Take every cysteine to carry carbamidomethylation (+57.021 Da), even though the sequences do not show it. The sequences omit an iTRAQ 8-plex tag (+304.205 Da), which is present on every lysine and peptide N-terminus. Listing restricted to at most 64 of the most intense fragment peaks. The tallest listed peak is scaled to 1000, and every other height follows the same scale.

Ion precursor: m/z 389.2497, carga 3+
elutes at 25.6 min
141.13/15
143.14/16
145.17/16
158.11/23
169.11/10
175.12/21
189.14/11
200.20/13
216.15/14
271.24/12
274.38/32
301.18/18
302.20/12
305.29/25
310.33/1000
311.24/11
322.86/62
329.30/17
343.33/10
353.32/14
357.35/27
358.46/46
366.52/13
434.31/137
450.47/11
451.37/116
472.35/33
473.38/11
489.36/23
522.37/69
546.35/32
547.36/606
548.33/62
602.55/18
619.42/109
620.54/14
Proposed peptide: ELALIFR
Estimated probability: 60%
Fragment annotation: 158.11 = y1-NH3; 175.12 = y1; 310.33 = y5(2+); 357.35 = b4-H2O(2+); 434.31 = b1; 547.36 = b2; 619.42 = y5; 620.54 = y5 iso1

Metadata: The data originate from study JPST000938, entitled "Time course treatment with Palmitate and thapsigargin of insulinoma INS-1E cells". organism=Rattus rattus. Recorded for this sample: material: INS-1E insulinoma cells; strain: INS-1E. The peptides result from digestion with trypsin. Mass spectrometer LTQ Orbitrap Velos, fragmentation CID. MS2 resolution: low (0.5 m/z tolerance).